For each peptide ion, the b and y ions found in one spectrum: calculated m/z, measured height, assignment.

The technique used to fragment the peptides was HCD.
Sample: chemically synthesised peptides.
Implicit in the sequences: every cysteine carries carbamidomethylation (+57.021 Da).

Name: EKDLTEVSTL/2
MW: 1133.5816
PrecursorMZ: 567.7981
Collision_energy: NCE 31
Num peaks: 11
132.102 80 y1
233.150 100 y2
258.145 10 b2
320.182 21 y3
373.172 14 b3
486.256 12 b4
587.304 12 b5
716.346 31 b6
815.415 36 b7
902.447 12 b8
1003.494 40 b9

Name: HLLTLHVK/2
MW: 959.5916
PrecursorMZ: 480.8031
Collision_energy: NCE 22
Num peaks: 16
147.113 14 y1
246.181 17 y2
251.150 87 b2
358.216 36 b6++
364.234 8 b3
383.240 4 y3
407.750 30 b7++
412.274 3 y7++
465.282 4 b4
496.324 3 y4
578.366 7 b5
597.372 15 y5
710.456 100 y6
715.425 14 b6
814.493 11 b7
823.540 32 y7

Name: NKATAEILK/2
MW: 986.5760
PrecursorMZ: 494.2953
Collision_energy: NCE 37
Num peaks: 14
147.113 77 y1
243.145 29 b2
260.197 65 y2
308.158 1 b6++
314.182 33 b3
373.281 30 y3
437.274 14 y8++
502.324 13 y4
573.361 17 y5
615.310 20 b6
674.408 62 y6
728.394 14 b7
745.445 100 y7
873.540 4 y8

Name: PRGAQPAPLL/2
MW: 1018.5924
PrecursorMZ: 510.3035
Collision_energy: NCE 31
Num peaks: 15
132.102 4 y1
245.186 7 y2
254.161 2 b2
255.643 6 b5++
304.169 29 b6++
339.688 32 b7++
342.239 40 y3
382.220 2 b4
388.214 21 b8++
413.276 1 y4
444.756 2 b9++
510.278 31 b5
607.331 5 b6
678.368 100 b7
888.505 6 b9

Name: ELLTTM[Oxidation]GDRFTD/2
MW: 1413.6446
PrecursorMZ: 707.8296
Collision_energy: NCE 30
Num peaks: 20
134.045 3 y1
235.092 16 y2
243.134 100 b2
356.218 17 b3
382.161 4 y3
429.177 7 y7++
457.266 7 b4
479.700 20 y8++
530.224 12 y9++
538.262 17 y4
586.766 12 y10++
643.308 2 y11++
653.289 8 y5
710.310 61 y6
857.346 50 y7
958.393 67 y8
1033.498 5 b9
1059.441 88 y9
1172.525 33 y10
1180.567 4 b10

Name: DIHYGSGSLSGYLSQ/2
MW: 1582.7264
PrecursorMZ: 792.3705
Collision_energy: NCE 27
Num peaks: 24
147.076 51 y1
234.108 100 y2
347.193 18 y3
366.177 9 b3
509.235 1 b10++
510.256 2 y4
529.241 9 b4
537.746 4 b11++
567.277 3 y5
586.262 3 b5
619.278 11 b12++
654.309 4 y6
673.294 4 b6
675.820 5 b13++
719.336 8 b14++
730.315 2 b7
817.348 6 b8
930.432 10 b9
1017.464 12 b10
1055.500 1 y11
1074.485 17 b11
1237.548 36 b12
1350.632 30 b13
1437.664 6 b14

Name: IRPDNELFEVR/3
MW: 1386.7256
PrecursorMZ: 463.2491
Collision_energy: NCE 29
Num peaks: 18
175.119 7 y1
270.192 9 b2
274.187 30 y2
275.653 8 y4++
298.661 2 b5++
332.195 1 y5++
363.182 9 b6++
396.716 2 y6++
403.230 27 y3
419.725 2 b7++
482.272 10 b4
550.298 100 y4
596.315 25 b5
637.828 1 y10++
663.382 19 y5
725.358 68 b6
792.425 2 y6
838.442 9 b7

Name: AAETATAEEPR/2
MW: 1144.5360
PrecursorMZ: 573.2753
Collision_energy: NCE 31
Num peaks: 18
143.081 46 b2
175.119 4 y1
272.124 22 b3
272.172 43 y2
351.674 3 y6++
373.172 17 b4
387.193 1 y7++
401.214 16 y3
437.717 1 y8++
444.209 8 b5
502.238 1 y9++
530.257 34 y4
545.257 4 b6
601.294 52 y5
702.342 100 y6
773.379 59 y7
874.427 58 y8
1003.469 16 y9